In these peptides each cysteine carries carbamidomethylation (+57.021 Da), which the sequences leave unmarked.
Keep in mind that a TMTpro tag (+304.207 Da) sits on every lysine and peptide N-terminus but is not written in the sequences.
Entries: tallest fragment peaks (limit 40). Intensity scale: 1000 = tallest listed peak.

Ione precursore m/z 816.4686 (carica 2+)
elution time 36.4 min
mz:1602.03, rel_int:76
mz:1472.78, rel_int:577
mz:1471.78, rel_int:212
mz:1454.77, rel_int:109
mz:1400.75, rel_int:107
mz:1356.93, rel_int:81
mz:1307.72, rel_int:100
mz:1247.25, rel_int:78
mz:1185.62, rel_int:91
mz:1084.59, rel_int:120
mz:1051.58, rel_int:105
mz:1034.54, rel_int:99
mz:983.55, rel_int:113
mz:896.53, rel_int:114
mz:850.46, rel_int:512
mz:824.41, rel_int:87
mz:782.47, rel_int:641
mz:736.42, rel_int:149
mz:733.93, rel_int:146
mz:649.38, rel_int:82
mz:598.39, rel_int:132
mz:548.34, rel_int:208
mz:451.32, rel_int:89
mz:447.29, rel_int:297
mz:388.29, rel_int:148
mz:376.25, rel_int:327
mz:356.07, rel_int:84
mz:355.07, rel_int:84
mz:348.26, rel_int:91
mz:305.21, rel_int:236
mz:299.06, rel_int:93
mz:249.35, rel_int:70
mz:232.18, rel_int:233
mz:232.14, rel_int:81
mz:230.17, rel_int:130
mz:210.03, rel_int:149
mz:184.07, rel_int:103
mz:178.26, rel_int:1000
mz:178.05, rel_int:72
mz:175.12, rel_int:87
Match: AATTSNPSKF
Match probability: 99%
Modifications: only the fixed ones
Formula: C60[13C]14H120N14[15N]4O22
Monoisotopic mass: 1630.9176 Da
Mass error: +3.1 ppm
Intensity explained: 45%
Bonds covered: 8 of 9
Protein match: Cysteine and glycine-rich protein 3 (Csrp3, P50462)
Protein positions: 101-110
Species: Mus musculus
Precursor neutral mass: 1630.923 Da
Termini: one end was not made by the enzyme
Order taken from the database: P7-S8
Assigned peaks: 782.47 y4; 850.46 b6; 376.25 b1; 447.29 b2; 305.21 whole tag; 548.34 b3; 736.42 b5; 733.93 b9++; 598.39 y2; 1084.59 y7; 896.53 y5; 983.55 y6; 1034.54 b8; 348.26 a1; 649.38 b4

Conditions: Sample source (organism): Mus musculus. Conditions of this sample: material: heart. Enzyme used for proteolysis: trypsin. Note that the data were acquired on Orbitrap Fusion Lumos with HCD fragmentation.